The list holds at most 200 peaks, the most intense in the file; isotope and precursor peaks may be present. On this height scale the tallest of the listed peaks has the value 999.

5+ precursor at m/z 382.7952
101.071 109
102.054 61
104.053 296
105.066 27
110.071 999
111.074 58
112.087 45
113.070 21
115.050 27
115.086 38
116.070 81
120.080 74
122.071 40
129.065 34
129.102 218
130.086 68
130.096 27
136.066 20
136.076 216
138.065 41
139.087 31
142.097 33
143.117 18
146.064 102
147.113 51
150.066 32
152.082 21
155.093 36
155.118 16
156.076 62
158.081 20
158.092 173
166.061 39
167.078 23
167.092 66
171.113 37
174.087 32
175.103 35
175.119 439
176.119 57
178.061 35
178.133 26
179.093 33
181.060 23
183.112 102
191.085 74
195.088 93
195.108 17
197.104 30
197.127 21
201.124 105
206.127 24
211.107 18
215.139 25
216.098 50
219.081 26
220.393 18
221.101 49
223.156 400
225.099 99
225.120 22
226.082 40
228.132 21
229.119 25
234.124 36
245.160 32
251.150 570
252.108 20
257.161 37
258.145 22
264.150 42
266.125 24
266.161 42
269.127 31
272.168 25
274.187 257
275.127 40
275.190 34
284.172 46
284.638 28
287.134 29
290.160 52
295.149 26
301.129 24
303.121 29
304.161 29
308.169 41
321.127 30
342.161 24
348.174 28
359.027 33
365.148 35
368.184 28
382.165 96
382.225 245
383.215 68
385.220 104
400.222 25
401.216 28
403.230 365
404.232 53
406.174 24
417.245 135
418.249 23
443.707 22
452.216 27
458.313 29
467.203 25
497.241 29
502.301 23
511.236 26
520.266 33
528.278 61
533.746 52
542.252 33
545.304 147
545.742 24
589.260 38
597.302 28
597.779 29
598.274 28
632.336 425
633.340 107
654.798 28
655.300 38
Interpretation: NSHQNKGHYQNVVEVR selected as M+1
Match confidence: 99%
Other candidates: none
Mods: none | Monoisotopic mass: 1907.9351 Da | Cleavages seen: 9 of 15 | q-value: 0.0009 | Protein: Semenogelin-1 (SEMG1, P04279) | Taxon: Homo sapiens | Neutral mass: 1908.940 Da (M+1 peak) | Order not shown by the fragments: N1-Q4, N5-H8
Annotated peaks: immonium Q = 101.07, immonium E = 102.05, immonium H = 110.07, immonium H isotope = 111.07, immonium R-17 = 112.09, immonium Y = 136.08, y1-17 = 158.09, a2 = 174.09, y1 = 175.12, b4-18^2 = 225.10, y2-17 = 257.16, y2 = 274.19, y2 isotope = 275.19, b3-18 = 321.13, y3-18 = 385.22, y3 = 403.23, y3 isotope = 404.23, int YQN = 406.17, b8-17^2 = 443.71, b8^2 = 452.22, b4 = 467.20, y4 = 502.30, b9^2 = 533.75, b10-17^2 = 589.26, b10^2 = 597.78, b11^2 = 654.80, b11^2 isotope = 655.30

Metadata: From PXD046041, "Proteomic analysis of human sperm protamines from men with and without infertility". Organism(s): Homo sapiens. The study assesses protamine isoforms and post-translational modifications in human sperm to find how they differ in infertile men with reduced sperm motility or low sperm count. Sperm from fertile normozoospermic men, infertile asthenozoospermic men and infertile oligoasthenoteratozoospermic men were analysed by top-down and bottom-up LC-MS. These bottom-up runs digest gel-isolated protamine bands with trypsin, chymotrypsin or elastase. Recorded for this sample: material: sperm; extract: acid-extracted protamines, gel bands of protamine 1 and 2. Protein cleavage by trypsin. Which instrument? Orbitrap Fusion Lumos.